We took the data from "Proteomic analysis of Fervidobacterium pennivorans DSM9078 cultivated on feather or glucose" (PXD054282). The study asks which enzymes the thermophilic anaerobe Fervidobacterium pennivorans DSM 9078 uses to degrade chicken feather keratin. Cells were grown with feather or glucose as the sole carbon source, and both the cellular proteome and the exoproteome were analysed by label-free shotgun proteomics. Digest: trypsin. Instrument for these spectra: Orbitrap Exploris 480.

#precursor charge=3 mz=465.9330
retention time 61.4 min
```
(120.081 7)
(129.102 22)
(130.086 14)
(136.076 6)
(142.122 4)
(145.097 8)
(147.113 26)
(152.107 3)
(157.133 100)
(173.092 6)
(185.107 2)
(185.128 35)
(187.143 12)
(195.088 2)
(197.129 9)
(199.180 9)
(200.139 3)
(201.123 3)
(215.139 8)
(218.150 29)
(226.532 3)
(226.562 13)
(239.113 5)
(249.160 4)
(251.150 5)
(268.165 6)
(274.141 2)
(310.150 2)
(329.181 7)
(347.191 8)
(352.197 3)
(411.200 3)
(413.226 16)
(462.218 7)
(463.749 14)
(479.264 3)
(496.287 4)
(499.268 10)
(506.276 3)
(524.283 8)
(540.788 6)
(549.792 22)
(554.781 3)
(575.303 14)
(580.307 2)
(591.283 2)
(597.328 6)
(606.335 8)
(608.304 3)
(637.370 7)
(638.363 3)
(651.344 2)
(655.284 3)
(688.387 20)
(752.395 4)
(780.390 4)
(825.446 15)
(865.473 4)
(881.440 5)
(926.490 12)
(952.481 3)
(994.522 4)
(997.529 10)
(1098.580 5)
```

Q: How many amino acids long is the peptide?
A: It contains 13 residues.

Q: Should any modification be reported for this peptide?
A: None to report.

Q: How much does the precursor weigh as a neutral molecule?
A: Computed: 1394.777 Da. Method: (m/z − 1.00728) × 3.

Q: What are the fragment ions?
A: y1+ +K 147.11; y2+ +A 218.15; y3+ +E 347.19; y4+ +D 462.22; y5+ +L 575.30; y6+ +L 688.39; y7+ +H 825.45; y7++ 413.23; y8+ +T 926.49; y8++ 463.75; y9+ +A 997.53; y9++ 499.27; y10+ +T 1098.58; y10++ 549.79; y11++ +L 606.34; b2+ +AL 185.13; y1-H2O+ 129.10; y1-NH3+ 130.09; y2-H2O+ 200.14; y2-NH3+ 201.12; y3-H2O+ 329.18; y10-H2O++ 540.79; y11-H2O++ 597.33; a2+ 157.13; int TA-CO 145.10; int TA 173.09; int LT-CO 187.14; int LT-H2O 197.13; int LT 215.14; int TH 239.11; int HL 251.15; int TAT 274.14; int ATH 310.15; int THL 352.20; int TATH 411.20; int HLLD 479.26

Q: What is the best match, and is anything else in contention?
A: ALLTATHLLDEAK 99%

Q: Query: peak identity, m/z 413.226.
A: m/z 413.226 represents y7++, namely the last 7 residues (HLLDEAK), charge 2+.

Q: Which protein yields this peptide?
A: Dihydrolipoyl dehydrogenase (Ferpe_0825, H9UBP8), residues 50 to 62.

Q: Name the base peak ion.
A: m/z 157.133 is assigned as a2+, that is, the first 2 residues (AL), charge 1+, minus CO.